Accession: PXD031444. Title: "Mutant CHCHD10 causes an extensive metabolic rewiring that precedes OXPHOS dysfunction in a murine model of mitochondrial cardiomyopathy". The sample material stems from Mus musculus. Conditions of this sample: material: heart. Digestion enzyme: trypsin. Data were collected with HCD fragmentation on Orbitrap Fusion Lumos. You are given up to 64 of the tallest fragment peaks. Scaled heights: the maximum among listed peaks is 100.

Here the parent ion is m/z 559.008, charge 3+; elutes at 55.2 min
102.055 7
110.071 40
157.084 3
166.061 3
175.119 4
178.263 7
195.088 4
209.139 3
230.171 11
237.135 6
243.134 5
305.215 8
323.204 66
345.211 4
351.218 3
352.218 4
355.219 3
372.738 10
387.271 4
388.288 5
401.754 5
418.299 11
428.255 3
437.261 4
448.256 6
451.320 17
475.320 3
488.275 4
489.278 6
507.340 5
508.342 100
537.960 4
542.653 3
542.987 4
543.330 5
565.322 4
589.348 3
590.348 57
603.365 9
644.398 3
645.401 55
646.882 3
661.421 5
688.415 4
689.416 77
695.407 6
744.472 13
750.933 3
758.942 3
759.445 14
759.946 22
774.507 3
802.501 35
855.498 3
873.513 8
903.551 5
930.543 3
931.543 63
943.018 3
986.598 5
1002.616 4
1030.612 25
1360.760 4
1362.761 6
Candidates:
- [+304.2071]-LGDVIEVHGK[+304.2071] (99%)
PTMs: a TMTpro tag on the N-terminus and a TMTpro tag on K10
Theoretical neutral mass: 1673.9962 Da
Backbone bonds with an ion: 9 of 9
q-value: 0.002
Protein: Alpha-crystallin B chain (Cryab, P23927)
Protein's organism: Mus musculus
Measured neutral mass: 1674.002 Da
Peptide ends: one end was not made by the enzyme
Fragment annotation:
102.055 7 imm. E
110.071 40 imm. H
157.084 3 unknown
166.061 3 unknown
175.119 4 unknown
178.263 7 unknown
195.088 4 HG internal
209.139 3 VH-CO internal
230.171 11 unknown
237.135 6 VH internal
243.134 5 IE internal
305.215 8 tag ion
323.204 66 y3(2+)
345.211 4 unknown
351.218 3 unknown
352.218 4 unknown
355.219 3 unknown
372.738 10 y4(2+)
387.271 4 unknown
388.288 5 unknown
401.754 5 unknown
418.299 11 b1
428.255 3 y5-H2O(2+)
437.261 4 y5(2+)
448.256 6 unknown
451.320 17 y1
475.320 3 b2
488.275 4 unknown
489.278 6 unknown
507.340 5 unknown
508.342 100 y2
537.960 4 unknown
542.653 3 unknown
542.987 4 unknown
543.330 5 unknown
565.322 4 unknown
589.348 3 unknown
590.348 57 b3
603.365 9 unknown
644.398 3 unknown
645.401 55 y3
646.882 3 unknown
661.421 5 a4
688.415 4 unknown
689.416 77 b4
695.407 6 unknown
744.472 13 y4
750.933 3 unknown
758.942 3 unknown
759.445 14 unknown
759.946 22 unknown
774.507 3 a5
802.501 35 b5
855.498 3 y5-H2O
873.513 8 y5
903.551 5 a6
930.543 3 unknown
931.543 63 b6
943.018 3 unknown
986.598 5 y6
1002.616 4 a7
1030.612 25 b7
1360.760 4 unknown
1362.761 6 unknown